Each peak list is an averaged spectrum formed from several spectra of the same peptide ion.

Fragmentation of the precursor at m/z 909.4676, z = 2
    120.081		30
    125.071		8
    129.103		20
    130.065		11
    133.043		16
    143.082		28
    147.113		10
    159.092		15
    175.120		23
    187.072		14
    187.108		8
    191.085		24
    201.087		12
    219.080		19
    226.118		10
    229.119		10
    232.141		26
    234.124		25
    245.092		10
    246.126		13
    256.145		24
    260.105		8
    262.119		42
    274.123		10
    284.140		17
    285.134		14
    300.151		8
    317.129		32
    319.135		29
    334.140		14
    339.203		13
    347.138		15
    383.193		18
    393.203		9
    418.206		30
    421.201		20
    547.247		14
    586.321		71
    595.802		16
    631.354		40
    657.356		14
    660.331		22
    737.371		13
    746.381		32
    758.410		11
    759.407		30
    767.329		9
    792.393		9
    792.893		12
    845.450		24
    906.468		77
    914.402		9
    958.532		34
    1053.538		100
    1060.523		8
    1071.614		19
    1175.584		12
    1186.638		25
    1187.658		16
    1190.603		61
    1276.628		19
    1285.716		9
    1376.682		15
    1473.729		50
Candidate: NFGIADELTVTAPGIN[+0.9840]GK (strong)
Mods: deamidation on N16
Molecular formula: C80H128N20O28
Calculated mass: 1816.9207 Da
Bonds covered: 8 of 17
Order not shown by the fragments: N1-F2, I4-E7, T9-V10, P13-G17
Fragment matches: y1 = 147.113, y6 = 586.321, y7 = 657.356, y8 = 758.410, y10 = 958.532, y11 = 1071.614, b2 = 262.119, b3 = 319.135, b10 = 1060.523, y1-18 = 129.103, y2-17 = 187.108, b2-17 = 245.092, a2 = 234.124, int. APG = 226.118, int. IAD = 300.151, int. APGI = 339.203, int. PGIN[+0.9840] = 383.193, immonium F = 120.081

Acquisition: The analysed material came from Escherichia coli. The experiment used HCD for fragmentation.